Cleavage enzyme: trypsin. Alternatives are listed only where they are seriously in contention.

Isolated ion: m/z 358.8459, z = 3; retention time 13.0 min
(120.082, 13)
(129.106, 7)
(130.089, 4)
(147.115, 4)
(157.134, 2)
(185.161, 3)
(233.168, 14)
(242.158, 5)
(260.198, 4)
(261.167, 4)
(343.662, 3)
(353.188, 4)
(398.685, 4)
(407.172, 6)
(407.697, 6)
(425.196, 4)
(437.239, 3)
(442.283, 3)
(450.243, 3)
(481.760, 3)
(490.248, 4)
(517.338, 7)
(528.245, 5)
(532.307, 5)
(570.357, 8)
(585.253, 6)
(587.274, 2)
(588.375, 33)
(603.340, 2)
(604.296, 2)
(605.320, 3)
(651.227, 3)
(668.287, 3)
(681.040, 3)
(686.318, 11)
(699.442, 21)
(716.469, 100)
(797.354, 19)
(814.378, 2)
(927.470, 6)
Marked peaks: 147.115 (y1 +K) | 528.245 (y4 +HED) | 585.253 (y5 +G) | 686.318 (y6 +T) | 343.662 (y6²⁺) | 814.378 (y7 +Q) | 407.697 (y7²⁺) | 927.470 (y8 +L) | 261.167 (b2 +FL) | 129.106 (y1-H2O) | 130.089 (y1-NH3) | 668.287 (y6-H2O) | 797.354 (y7-NH3) | 398.685 (b7-NH3²⁺) | 233.168 (a2) | 120.082 (immonium F)
Assignment: FLQTGHEDK - 99%
Modified residues: none | Chemical formula: C47H71N13O16 | Precursor mass error: +1.6 ppm | Cleavages seen: 6 of 8 | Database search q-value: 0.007 | Neutral mass: 1073.516 Da | Stretches of unproven order: H6-D8